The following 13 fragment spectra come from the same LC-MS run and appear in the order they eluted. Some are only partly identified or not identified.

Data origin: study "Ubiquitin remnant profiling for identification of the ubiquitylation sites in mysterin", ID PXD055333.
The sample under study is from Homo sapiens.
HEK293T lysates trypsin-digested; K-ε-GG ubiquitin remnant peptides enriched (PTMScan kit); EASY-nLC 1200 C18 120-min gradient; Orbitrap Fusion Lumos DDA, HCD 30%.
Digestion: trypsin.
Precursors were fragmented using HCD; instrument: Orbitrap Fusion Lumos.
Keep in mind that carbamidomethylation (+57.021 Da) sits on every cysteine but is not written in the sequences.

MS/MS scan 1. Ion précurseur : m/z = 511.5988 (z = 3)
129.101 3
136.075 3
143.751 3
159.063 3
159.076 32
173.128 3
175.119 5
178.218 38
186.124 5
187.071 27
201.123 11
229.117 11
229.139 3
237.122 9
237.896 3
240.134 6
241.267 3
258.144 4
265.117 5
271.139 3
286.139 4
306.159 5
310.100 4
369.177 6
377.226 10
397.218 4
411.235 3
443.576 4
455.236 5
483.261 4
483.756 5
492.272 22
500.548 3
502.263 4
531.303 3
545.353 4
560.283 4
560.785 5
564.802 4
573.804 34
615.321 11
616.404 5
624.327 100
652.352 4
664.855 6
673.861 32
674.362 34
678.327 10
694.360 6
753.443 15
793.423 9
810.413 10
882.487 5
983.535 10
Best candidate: DAVTYTEHAK[+114.0429]RK
Match confidence: 90%
Next best: DAVTYTEHAKRK[+114.0429] (prob. 5%)
Molecular formula: C65H105N21O22
Fragment matches under the best match: 624.327 -> y9++ | 573.804 -> y8++ | 674.362 -> y10++ isotope | 159.076 -> a2 | 673.861 -> y10++ | 187.071 -> b2 | 492.272 -> y7++ | 753.443 -> y5 | 201.123 -> VT internal | 615.321 -> y9-H2O++ | 983.535 -> y7 | 377.226 -> y5++ | 237.122 -> TY-CO internal | 664.855 -> y10-H2O++ | 369.177 -> b4-H2O | 882.487 -> y6 | 265.117 -> TY internal | 483.756 -> y7-NH3++ | 545.353 -> y3 | 258.144 -> a3 | 483.261 -> y7-H2O++ | 564.802 -> y8-H2O++ | 286.139 -> b3 | 136.075 -> immonium Y | 173.128 -> VT-CO internal | 129.101 -> y1-H2O

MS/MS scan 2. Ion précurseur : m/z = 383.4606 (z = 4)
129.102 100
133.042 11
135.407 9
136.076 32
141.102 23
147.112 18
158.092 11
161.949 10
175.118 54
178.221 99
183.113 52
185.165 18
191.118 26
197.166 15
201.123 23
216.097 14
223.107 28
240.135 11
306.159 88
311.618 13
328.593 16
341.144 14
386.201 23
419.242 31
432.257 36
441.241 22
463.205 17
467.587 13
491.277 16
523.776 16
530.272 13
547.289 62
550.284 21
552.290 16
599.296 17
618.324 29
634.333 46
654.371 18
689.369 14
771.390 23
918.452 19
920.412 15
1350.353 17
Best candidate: KIEK[+114.0429]FHSQLMR
Match confidence: 70%
Next best: K[+114.0429]IEKFHSQLMR (prob. 25%)
Fragment matches under the best match: 306.159 -> y2 | 175.118 -> y1 | 634.333 -> y5 | 419.242 -> y3 | 386.201 -> y6++ | 771.390 -> y6 | 918.452 -> y7 | 530.272 -> y4-NH3 | 158.092 -> y1-NH3

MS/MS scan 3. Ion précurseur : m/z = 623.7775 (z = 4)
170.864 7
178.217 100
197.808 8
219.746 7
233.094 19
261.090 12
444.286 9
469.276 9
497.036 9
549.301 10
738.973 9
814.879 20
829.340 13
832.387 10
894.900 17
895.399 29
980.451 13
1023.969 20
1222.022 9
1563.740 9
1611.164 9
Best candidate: MEWSGICTTQQVK[+114.0429]HNNECR
Match confidence: 60%
Next best: none found
Fragment matches: 895.399 -> y13++ isotope | 814.879 -> y12++ | 233.094 -> a2 | 894.900 -> y13++ | 829.340 -> y6 | 261.090 -> b2 | 832.387 -> b13++

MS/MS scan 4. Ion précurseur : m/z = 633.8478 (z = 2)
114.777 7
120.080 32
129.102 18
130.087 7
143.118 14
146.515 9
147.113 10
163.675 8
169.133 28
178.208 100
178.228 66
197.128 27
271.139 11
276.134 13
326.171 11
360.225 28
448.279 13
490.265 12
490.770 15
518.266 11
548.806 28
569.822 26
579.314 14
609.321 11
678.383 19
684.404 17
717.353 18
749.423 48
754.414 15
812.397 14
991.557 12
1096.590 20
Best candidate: GAFK[+114.0429]AVMTSIK
Match confidence: 99%
Next best: none found
Molecular formula: C56H95N15O16S
Fragment matches: 749.423 -> y7 | 120.080 -> immonium F | 569.822 -> y9++ | 678.383 -> y6 | 129.102 -> y1-H2O | 579.314 -> y5 | 448.279 -> y4 | 276.134 -> b3 | 991.557 -> y8 | 518.266 -> b4 | 147.113 -> y1 | 130.087 -> y1-NH3

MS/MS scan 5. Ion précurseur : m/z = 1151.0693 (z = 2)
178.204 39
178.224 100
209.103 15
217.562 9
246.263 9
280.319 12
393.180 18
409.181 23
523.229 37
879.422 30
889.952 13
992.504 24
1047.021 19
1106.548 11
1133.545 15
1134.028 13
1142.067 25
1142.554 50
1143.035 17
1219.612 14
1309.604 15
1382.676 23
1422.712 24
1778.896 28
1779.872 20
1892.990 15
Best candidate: HAAENPGK[+114.0429]YNILGTNTIMDK
Match confidence: 90%
Next best: none found
Molecular formula: C98H157N29O33S
Fragment matches: 1142.554 -> p-NH3++ | 523.229 -> b5 | 879.422 -> y8 | 1778.896 -> y15 | 1142.067 -> p-H2O++ | 1422.712 -> b12 | 992.504 -> y9 | 1382.676 -> y12 | 409.181 -> b4 | 1047.021 -> y18++ | 393.180 -> y3 | 1309.604 -> b11 | 209.103 -> b2 | 1892.990 -> y16 | 1219.612 -> y11 | 889.952 -> y15++

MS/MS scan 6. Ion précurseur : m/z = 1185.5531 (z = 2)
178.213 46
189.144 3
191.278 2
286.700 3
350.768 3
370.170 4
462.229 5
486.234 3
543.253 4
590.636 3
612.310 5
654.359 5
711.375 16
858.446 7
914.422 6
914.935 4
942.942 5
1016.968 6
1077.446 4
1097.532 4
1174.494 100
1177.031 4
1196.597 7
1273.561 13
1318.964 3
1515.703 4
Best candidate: [-17.0265]-QNIFGPSQK[+114.0429]VPGGEQEDAESR
Match confidence: 90%
Next best: none found
Molecular formula: C99H152N30O38
Fragment matches: 1174.494 -> y11 | 1273.561 -> y12 | 1196.597 -> b10 | 914.422 -> y16++ | 654.359 -> PSQK[+114.0429]V internal | 942.942 -> y17++ | 462.229 -> y4 | 370.170 -> GPSQ internal | 1097.532 -> b9 | 1515.703 -> y13 | 1077.446 -> y10 | 543.253 -> b5 | 1177.031 -> p-NH3++ | 486.234 -> b4

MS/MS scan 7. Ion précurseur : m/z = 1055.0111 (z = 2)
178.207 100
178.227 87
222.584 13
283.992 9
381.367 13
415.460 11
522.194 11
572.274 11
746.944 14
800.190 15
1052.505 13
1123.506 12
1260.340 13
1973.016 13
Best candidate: LLQMK[+114.0429]EEATM[+15.9949]ANEALMR
Match confidence: 30%
Next best: LLQMK[+114.0429]EEATMANEALM[+15.9949]R (prob. 25%)
Fragment matches under the best match: 1052.505 -> y9 | 1123.506 -> y10

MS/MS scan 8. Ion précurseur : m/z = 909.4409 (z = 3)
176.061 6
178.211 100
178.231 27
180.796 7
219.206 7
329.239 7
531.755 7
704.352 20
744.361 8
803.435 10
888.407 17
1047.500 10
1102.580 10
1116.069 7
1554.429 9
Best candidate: VVESPDFSKDEDYLGK[+114.0429]VGMLNGGR
Match confidence: 55%
Next best: VVESPDFSK[+114.0429]DEDYLGKVGMLNGGR (prob. 5%)
Fragment matches under the best match: 704.352 -> y7 | 803.435 -> y8 | 1102.580 -> y10

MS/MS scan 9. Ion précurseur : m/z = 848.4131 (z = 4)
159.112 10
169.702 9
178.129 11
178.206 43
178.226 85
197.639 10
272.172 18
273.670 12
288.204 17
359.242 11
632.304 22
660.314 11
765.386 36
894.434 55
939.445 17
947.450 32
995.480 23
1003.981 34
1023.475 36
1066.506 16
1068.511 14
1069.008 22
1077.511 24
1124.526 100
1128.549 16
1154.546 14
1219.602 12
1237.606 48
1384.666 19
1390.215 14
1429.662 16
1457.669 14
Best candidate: SVQNHNNK[+114.0429]SVNESLNNLFITEEDYQALR
Match confidence: 90%
Next best: none found
Molecular formula: C143H224N44O52
Fragment matches: 1124.526 -> y9 | 894.434 -> y7 | 1237.606 -> y10 | 765.386 -> y6 | 1023.475 -> y8 | 1003.981 -> b17++ | 947.450 -> b16++ | 1077.511 -> b18++ | 995.480 -> b17-NH3++ | 1069.008 -> b18-NH3++ | 1384.666 -> y11 | 288.204 -> y2 | 1068.511 -> b18-H2O++ | 1219.602 -> y10-H2O | 660.314 -> b11-NH3++ | 359.242 -> y3 | 159.112 -> a2

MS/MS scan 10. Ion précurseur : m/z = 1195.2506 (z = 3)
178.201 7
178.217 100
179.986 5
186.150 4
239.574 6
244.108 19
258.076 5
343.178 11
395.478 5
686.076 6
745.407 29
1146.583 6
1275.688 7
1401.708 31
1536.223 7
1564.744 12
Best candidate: GWVLGPNNYYSFASQQQK[+114.0429]PEDTTIPSTELAK
Match confidence: 60%
Next best: none found
Fragment matches: 1401.708 -> y13 | 745.407 -> y7 | 244.108 -> b2 | 1564.744 -> y27++ | 343.178 -> b3 | 1536.223 -> y26++

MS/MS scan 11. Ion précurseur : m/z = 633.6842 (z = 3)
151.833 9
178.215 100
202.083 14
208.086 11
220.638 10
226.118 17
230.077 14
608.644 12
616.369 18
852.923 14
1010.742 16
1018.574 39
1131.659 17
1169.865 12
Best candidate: NDPQLSLISAMIK[+114.0429]NLK
Match confidence: 85%
Next best: none found
Molecular formula: C82H143N23O26S
Fragment matches: 1018.574 -> y8 | 616.369 -> y4 | 1131.659 -> y9 | 230.077 -> b2 | 202.083 -> a2

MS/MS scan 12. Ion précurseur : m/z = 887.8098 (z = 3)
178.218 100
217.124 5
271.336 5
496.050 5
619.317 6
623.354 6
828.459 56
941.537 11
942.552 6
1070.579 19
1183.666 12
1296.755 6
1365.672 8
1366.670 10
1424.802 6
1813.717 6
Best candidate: LYNNITFEELGALLEIPAAK[+114.0429]AEK
Match confidence: 90%
Next best: none found
Molecular formula: C121H193N29O38
Fragment matches: 828.459 -> y7 | 1070.579 -> y9 | 1183.666 -> y10 | 941.537 -> y8 | 1366.670 -> b12 isotope | 1365.672 -> b12 | 1424.802 -> y13 | 1296.755 -> y11

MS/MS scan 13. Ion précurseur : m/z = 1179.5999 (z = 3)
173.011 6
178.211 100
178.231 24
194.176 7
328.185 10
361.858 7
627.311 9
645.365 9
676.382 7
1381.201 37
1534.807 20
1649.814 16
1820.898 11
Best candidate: VIDVFAMPQSGTGVSVEAVDPVFQAK[+114.0429]MLDMLK
Match confidence: 55%
Next best: none found
Fragment matches: 1381.201 -> y25++ | 1534.807 -> y12 | 1649.814 -> y13 | 328.185 -> b3 | 645.365 -> b6